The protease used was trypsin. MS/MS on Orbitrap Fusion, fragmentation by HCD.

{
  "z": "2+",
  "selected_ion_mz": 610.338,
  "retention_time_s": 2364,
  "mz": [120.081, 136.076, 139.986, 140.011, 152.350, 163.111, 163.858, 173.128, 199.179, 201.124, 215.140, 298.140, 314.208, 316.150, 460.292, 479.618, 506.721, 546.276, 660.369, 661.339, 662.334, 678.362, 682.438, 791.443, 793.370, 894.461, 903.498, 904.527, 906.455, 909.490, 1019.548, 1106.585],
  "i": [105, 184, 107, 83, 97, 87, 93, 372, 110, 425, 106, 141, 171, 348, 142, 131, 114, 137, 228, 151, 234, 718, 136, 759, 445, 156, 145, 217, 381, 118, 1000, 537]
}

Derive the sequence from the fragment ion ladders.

The precursor ion at m/z 610.338 carries charge 2+, so its neutral mass is 1218.661 Da.

With water plus a proton (19.018) as the starting point, the y ladder from the C-terminus reads:
y? 460.292: +441.274 = a gap of unknown composition
y? 678.362: +218.070 = possibly A + M(+15.99), or M + S
y? 791.443: +113.081 = L/I
y? 904.527: +113.084 = L/I
y? 1019.548: +115.021 = D
y? 1106.585: +87.037 = S
Remainder from the last y ion to MH+: 113.08 = L/I

b ladder from the N-terminus, baseline proton = 1.007:
b2 201.124: +200.117 = possibly L/I + S, or T + V
b3 316.150: +115.026 = D

From these steps alone: LSDLL[gap 218.070][gap 441.274]. Leu and Ile weigh the same, so both are written L.

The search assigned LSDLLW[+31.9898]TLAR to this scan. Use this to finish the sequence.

218.070 Da is W[+31.9898], whose residues add up to 218.069.
441.274 Da is TLAR, whose residues add up to 441.270.
Whole peptide: calculated 1218.661 Da, measured 1218.661.

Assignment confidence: strong
Ions assigned: y4 (460.292), y5 +W[+31.9898] (678.362), y6 +L (791.443), y7 +L (904.527), y8 +D (1019.548), y9 +S (1106.585), b2 +LS (201.124), b3 +D (316.150), b3-H2O (298.140), a2 (173.128), internal-TL (215.140)